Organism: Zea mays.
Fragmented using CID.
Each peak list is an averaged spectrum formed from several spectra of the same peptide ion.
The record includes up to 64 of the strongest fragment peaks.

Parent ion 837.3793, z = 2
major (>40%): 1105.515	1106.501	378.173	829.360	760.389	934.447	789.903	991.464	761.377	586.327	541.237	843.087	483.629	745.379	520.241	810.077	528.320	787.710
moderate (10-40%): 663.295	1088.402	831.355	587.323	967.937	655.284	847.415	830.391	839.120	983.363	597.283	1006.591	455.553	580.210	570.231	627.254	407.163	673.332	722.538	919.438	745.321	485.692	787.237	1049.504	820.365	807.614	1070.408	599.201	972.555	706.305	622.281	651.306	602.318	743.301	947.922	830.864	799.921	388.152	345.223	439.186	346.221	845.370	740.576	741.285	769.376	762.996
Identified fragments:
y3 +LGR 345.223
y6 +PSG 586.327
y8 +SS 760.389
y9 +S 847.415
y10 +S 934.447
y11 +G 991.464
y13 +GG 1105.515
y15++ +GY 663.295
b13 1088.402
y9-NH3 830.391
b5-H2O 388.152
b12-H2O 983.363
b13-H2O 1070.408
y6 13C 587.323
y13 13C 1106.501
Best candidate: GGAYGYGGGSSSSPSGLGR (confidence 90%)
Cleavages seen: 8 of 18 | Order not fixed by the main ion series: G1-Y4, G5-Y6, P14-G16, L17-R19